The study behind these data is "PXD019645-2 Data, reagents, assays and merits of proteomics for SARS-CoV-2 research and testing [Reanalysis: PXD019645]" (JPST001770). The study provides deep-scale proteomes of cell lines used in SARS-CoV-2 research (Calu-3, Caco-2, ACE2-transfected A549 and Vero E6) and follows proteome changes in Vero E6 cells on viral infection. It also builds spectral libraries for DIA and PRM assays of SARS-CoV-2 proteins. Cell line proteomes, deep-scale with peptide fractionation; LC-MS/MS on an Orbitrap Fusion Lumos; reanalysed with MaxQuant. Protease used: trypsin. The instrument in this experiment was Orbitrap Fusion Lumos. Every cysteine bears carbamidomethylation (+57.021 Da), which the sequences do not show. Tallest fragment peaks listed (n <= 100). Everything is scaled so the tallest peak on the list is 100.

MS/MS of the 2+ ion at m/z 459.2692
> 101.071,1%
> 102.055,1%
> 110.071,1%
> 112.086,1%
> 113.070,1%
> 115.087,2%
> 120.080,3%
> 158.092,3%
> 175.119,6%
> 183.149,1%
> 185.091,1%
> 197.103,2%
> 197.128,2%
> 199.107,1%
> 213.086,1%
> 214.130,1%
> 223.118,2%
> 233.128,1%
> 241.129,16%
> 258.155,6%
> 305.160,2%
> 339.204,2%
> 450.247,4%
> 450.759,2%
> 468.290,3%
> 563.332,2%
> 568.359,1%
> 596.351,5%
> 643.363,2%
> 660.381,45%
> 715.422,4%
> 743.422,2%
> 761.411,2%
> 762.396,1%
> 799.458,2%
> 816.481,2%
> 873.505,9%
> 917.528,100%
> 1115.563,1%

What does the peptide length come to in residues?
A total of 7 residues.

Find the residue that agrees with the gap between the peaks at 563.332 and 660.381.
The gap comes to 97.049. The residue that fits is proline (P), residue mass 97.053.

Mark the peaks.
175.119 → y1 +R
450.247 → y3 +QF
563.332 → y4 +L
660.381 → y5 +P
816.481 → y6 +R
258.155 → b2 +TR
468.290 → b4 +PL
596.351 → b5 +Q
743.422 → b6 +F
158.092 → y1-NH3
305.160 → y2-NH3
643.363 → y5-NH3
799.458 → y6-NH3
241.129 → b2-NH3
568.359 → a5
715.422 → a6
450.759 → prec-NH3 2+
917.528 → prec
339.204 → int PLQ
101.071 → imm Q
112.086 → imm R-NH3
120.080 → imm F

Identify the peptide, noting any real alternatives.
TRPLQFR
Confidence: high, 99%

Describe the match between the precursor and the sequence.
From the calculated m/z, 459.2694, an error of -0.5 ppm follows.